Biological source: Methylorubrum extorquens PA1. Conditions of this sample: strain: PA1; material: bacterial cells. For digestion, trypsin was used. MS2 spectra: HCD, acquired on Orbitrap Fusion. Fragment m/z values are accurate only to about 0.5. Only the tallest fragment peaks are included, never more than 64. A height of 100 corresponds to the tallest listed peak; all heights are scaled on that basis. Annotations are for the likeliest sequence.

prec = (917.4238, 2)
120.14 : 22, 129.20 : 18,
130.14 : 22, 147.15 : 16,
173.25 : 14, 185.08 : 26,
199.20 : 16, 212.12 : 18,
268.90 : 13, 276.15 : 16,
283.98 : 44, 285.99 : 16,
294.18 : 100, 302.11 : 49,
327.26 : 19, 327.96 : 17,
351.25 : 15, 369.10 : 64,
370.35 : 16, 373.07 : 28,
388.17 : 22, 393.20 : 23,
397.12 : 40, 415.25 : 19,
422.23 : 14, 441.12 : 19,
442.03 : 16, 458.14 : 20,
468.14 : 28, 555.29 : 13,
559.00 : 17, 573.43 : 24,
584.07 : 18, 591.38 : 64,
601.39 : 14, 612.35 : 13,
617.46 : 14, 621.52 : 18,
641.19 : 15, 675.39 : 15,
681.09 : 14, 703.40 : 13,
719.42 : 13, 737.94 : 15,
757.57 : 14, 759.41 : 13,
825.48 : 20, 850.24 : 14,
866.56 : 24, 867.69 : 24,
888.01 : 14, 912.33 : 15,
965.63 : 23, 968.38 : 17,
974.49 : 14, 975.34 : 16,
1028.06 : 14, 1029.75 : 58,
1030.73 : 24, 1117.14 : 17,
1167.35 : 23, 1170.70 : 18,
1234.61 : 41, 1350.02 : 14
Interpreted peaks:
y1+ +K: 147.15
y2+ +F: 294.18
y3+ +V: 393.20
y5+ +PT: 591.38
y6+ +Q: 719.42
y7+ +M(+15.99): 866.56
y8+ +Y: 1029.75
y10++ +GF: 617.46
b3+ +EGD: 302.11
b4+ +L: 415.25
b6+ +AD: 601.39
b9+ +GFY: 968.38
y1-H2O+: 129.20
y1-NH3+: 130.14
y2-H2O+: 276.15
b3-H2O+: 283.98
b4-H2O+: 397.12
b5-H2O+: 468.14
imm. F: 120.14
y8+ 13C: 1030.73
Proposed peptide: EGDLADGFYM(+15.99)QPTVFK
Confidence in the match: confident, 99%
Other contenders: n/a
Chemical formula: C83H120N18O27S | Bonds covered: 10 of 15 | Protein: Aldehyde dehydrogenase (aldA, A0A1S1P1Q5) | Protein's organism: Methylorubrum extorquens | Measured neutral mass: 1832.833 Da | Residues whose order the peaks leave open: E1-D3, A5-D6, G7-F8, P12-T13